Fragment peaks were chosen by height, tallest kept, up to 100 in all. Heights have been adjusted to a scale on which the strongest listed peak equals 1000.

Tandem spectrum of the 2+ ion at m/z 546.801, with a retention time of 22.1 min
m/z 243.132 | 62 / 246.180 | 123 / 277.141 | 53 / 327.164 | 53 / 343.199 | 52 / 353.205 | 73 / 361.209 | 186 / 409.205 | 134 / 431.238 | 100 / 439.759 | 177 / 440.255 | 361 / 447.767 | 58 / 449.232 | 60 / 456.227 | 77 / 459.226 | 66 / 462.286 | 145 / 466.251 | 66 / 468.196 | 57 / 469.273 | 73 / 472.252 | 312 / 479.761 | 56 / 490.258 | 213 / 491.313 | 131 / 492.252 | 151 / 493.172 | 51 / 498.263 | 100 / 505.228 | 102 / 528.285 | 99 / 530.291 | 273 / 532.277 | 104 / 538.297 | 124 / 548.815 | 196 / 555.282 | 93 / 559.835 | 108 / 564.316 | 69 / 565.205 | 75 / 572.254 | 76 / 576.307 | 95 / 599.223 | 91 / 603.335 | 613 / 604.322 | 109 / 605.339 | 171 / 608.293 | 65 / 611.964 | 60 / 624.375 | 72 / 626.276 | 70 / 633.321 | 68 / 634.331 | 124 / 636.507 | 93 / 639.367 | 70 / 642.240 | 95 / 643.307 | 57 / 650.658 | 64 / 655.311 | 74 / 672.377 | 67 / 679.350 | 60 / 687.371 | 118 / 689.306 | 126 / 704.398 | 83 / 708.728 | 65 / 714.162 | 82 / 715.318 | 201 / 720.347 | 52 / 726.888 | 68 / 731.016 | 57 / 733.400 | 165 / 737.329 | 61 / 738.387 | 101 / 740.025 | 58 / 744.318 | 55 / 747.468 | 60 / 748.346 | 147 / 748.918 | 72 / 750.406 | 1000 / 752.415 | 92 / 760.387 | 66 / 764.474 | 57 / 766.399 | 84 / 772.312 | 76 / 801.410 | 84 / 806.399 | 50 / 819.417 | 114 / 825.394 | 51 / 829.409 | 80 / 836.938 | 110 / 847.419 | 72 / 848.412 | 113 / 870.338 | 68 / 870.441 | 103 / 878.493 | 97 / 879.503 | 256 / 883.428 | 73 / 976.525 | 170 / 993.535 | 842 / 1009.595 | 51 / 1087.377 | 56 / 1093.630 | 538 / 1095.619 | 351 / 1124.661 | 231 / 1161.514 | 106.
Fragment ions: 246.180 (y2 +VK), 361.209 (y3 +D), 603.335 (y5 +LE), 750.406 (y6 +F), 878.493 (y7 +K), 439.759 (y7^2), 993.535 (y8 +D), 343.199 (b3 +VDK), 490.258 (b4 +F), 847.419 (b7 +LED), 431.238 (y7-NH3^2), 472.252 (b4-H2O), 829.409 (b7-H2O), 538.297 (p-NH3^2), 505.228 (internal-FLED)
Ranked matches:
  VDKFLEDVK: 99%
Modifications: none | Calculated monoisotopic mass: 1091.5863 Da | Matched intensity: 32% | Backbone bonds with an ion: 6 of 8 | Protein: Alpha-1-antitrypsin (SERPINA1, P01009) | Species: Homo sapiens | Observed mass: 1091.587 Da | Residues whose order the peaks leave open: L5-E6, V8-K9

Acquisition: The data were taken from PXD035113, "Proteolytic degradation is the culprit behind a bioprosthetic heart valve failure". This one is from Homo sapiens. Proteins were proteolysed with trypsin. Spectrometer: maXis.